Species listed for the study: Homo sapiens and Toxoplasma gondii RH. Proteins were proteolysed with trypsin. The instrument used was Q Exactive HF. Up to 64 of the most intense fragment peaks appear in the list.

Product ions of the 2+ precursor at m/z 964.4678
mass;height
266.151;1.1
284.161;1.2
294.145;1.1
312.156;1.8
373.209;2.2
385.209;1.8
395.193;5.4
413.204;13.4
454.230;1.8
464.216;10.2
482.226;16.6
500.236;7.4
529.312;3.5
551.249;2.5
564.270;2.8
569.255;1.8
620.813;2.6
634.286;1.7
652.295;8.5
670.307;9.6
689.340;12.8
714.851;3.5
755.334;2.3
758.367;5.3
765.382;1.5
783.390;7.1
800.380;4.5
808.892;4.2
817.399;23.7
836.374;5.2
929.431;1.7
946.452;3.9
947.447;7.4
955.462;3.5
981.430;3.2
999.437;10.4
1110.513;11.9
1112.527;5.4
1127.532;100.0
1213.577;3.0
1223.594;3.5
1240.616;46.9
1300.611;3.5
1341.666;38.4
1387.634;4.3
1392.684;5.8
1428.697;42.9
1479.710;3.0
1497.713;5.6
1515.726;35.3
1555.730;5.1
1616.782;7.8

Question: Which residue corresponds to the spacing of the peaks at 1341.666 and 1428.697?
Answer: gap=87.031; residue=serine (S); residue mass=87.032

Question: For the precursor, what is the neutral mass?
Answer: 1926.921 Da, which is the difference m/z − 1.00728 multiplied by 2.

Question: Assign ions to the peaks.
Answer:
1127.532 y8
1240.616 y9
1428.697 y11
1341.666 y10
1515.726 y12
817.399 y6
482.226 b5-H2O
413.204 b4
689.340 y5
1110.513 y8-NH3
670.307 b7-H2O
1616.782 y13
500.236 b5
783.390 b8-H2O
1497.713 y12-H2O
395.193 b4-H2O
758.367 y12++
1555.730 b13
800.380 y6-NH3
808.892 y13++
946.452 b9-H2O
714.851 y11++
955.462 parent-H2O++
1223.594 y9-NH3
529.312 y4
564.270 y8++
620.813 y9++
373.209 y3
569.255 b6-H2O
312.156 b3
385.209 a4
284.161 a3
294.145 b3-H2O

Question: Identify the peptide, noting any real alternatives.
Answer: (-17.03)-QSLTSSTLYFQC(+57.02)RPEK
Certainty: very high, 99%
Alternatives: none found

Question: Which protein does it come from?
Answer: SAG-related sequence protein SRS48E (TGVEG_442520, V4Z6P4, Toxoplasma gondii), residues 136 to 151; it is shared, with other genes numbering 3.

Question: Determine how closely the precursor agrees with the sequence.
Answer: The m/z should be 964.4646 in theory, so the error is +3.4 ppm.

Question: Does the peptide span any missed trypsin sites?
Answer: Missed sites: 0.